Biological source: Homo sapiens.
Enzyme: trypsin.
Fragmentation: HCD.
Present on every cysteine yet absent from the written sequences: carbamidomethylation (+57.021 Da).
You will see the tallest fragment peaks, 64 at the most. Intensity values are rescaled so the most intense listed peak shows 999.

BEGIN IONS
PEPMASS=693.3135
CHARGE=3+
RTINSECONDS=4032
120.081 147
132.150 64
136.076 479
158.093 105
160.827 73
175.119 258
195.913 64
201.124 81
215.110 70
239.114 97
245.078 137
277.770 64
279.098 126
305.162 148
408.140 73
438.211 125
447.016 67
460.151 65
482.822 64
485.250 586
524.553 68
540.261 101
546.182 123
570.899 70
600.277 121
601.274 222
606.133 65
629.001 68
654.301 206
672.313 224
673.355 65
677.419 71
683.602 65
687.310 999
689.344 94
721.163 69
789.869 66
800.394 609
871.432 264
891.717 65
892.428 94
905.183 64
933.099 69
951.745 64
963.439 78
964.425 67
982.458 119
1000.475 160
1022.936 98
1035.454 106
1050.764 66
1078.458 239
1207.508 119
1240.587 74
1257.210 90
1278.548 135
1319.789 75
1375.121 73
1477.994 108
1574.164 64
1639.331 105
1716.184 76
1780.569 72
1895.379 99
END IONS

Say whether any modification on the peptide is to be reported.
Yes, list carbamylation on the N-terminus.

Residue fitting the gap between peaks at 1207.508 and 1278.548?
It works out to 71.040, which fits alanine (A) (residue mass 71.037).

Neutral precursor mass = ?
2076.919 Da. Working: subtract the proton mass 1.00728 from the m/z, then multiply by 3.

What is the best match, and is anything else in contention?
(carb)-AFTHTAQYDEAISDYFR
Confidence: very strong

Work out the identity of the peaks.
687.310 y5
800.394 y6
485.250 y3
136.076 immonium Y
871.432 y7
175.119 y1
1078.458 b9
672.313 b6
601.274 b5
654.301 b6-H2O
1000.475 y8
305.162 y2-NH3
120.081 immonium F
245.078 int DE
1278.548 b11
279.098 int YD
438.211 int HTAQ
600.277 y4
1207.508 b10
982.458 y16^2
158.093 y1-NH3
239.114 int TH
201.124 int IS
963.439 b8
408.140 int YDE
789.869 y13^2

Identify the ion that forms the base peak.
The ion y5 gives the peak at m/z 687.310; it corresponds to the last 5 residues (SDYFR), charge 1+.

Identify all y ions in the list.
y1, y3, y4, y5, y6, y7, y8, y13 and y16.

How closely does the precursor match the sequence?
Referenced to the computed m/z of 693.3132, the error is +0.5 ppm.